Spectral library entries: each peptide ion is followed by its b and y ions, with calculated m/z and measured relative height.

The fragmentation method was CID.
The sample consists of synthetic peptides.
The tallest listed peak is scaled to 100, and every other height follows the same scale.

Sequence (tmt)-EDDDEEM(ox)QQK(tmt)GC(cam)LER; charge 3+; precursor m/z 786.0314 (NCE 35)
474.240 33 b2
589.267 67 b3
697.858 33 y9 2+
704.294 100 b4
826.900 100 y11 2+
884.414 100 y12 2+
941.927 33 y13 2+
962.379 33 b6
1091.488 67 b14 2+

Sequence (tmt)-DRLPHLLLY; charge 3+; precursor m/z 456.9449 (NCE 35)
182.081 9 y1
295.165 6 y2
424.751 3 b5 2+
481.293 5 b6 2+
537.835 32 b7 2+
594.377 100 b8 2+

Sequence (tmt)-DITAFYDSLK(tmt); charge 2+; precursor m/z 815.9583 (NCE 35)
345.197 27 b1
376.276 22 y1
458.281 17 b2
489.360 7 y2
559.329 21 b3
576.392 100 y3
630.366 25 b4
691.419 16 y4
777.434 29 b5
854.482 26 y5
940.498 14 b6
1001.551 30 y6
1055.525 94 b7
1072.588 24 y7
1142.557 7 b8
1173.635 30 y8
1255.641 8 b9
1286.719 16 y9

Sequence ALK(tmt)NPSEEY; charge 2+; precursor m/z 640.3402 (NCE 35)
311.124 5 y2
377.245 2 b5 2+
420.761 2 b6 2+
440.166 2 y3
485.282 23 b7 2+
527.198 3 y4
542.386 31 b3
548.280 3 y7 2+
549.803 100 b8 2+
604.822 2 y8 2+
624.251 33 y5
656.429 39 b4
738.294 18 y6
840.514 11 b6
969.557 31 b7
1095.552 3 y7

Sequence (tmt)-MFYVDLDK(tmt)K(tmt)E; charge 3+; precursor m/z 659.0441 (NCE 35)
361.211 10 b1
431.792 89 y3 2+
489.305 7 y4 2+
505.318 5 y2
508.279 10 b2
545.847 100 y5 2+
603.361 9 y6 2+
652.895 2 y7 2+
671.342 9 b3
734.427 19 y8 2+
735.907 6 b8 2+
770.411 7 b4
807.961 38 y9 2+
862.576 9 y3
885.438 68 b5
977.603 3 y4
998.522 3 b6
1090.687 2 y5
1113.549 30 b7
1205.714 2 y6

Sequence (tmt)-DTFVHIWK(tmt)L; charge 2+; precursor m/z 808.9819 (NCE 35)
345.197 16 b1
415.224 2 b5 2+
446.245 12 b2
463.295 2 y5 2+
471.766 1 b6 2+
489.360 27 y2
564.806 2 b7 2+
593.313 45 b3
636.887 8 y8 2+
675.439 100 y3
692.382 66 b4
743.435 96 b8 2+
788.523 46 y4
829.441 61 b5
925.582 76 y5
942.525 50 b6
1024.651 23 y6
1128.604 15 b7
1171.719 12 y7
1272.767 20 y8

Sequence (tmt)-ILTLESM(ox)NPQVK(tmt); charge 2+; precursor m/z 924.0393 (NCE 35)
343.254 24 b1
376.276 56 y1
456.338 29 b2
475.344 20 y2
557.386 32 b3
603.403 4 y3
645.850 1 y9 2+
670.470 32 b4
700.456 100 y4
752.916 1 y11 2+
799.513 75 b5
814.498 38 y5
886.545 28 b6
961.534 8 y6
1033.580 13 b7
1048.566 35 y7
1147.623 41 b8
1177.608 27 y8
1244.676 2 b9
1290.693 15 y9
1372.734 7 b10
1391.740 17 y10
1471.803 24 b11
1504.824 16 y11

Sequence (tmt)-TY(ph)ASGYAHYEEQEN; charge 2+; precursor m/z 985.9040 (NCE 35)
331.218 1 b1
574.248 2 b2
580.752 6 b8 2+
591.739 2 y9 2+
645.285 5 b3
648.247 2 y5
662.284 7 b9 2+
699.284 3 y12 2+
726.805 17 b10 2+
732.317 4 b4
789.338 3 b5
791.327 28 b11 2+
811.310 3 y6
855.356 55 b12 2+
919.877 100 b13 2+
948.369 5 y7
952.401 13 b6
1019.406 3 y8
1023.439 17 b7
1160.498 14 b8
1182.470 1 y9
1239.491 2 y10
1323.561 12 b9
1326.523 2 y11
1397.560 2 y12
1452.603 8 b10
1581.646 8 b11
1640.590 2 y13

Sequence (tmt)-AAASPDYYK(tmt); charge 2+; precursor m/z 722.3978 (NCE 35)
301.207 20 b1
372.244 26 b2
376.276 18 y1
443.282 36 b3
457.745 1 y5 2+
501.261 1 y6 2+
530.314 53 b4
539.339 14 y2
627.366 1 b5
702.402 100 y3
742.393 74 b6
817.429 5 y4
905.457 7 b7
914.482 75 y5
1001.514 23 y6
1068.520 9 b8
1072.551 16 y7
1143.588 15 y8

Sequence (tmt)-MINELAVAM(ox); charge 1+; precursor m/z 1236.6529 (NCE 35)
361.211 1 b1
474.295 4 b2
588.338 5 b3
717.380 22 b4
830.464 36 b5
901.501 73 b6
1000.570 100 b7
1071.607 72 b8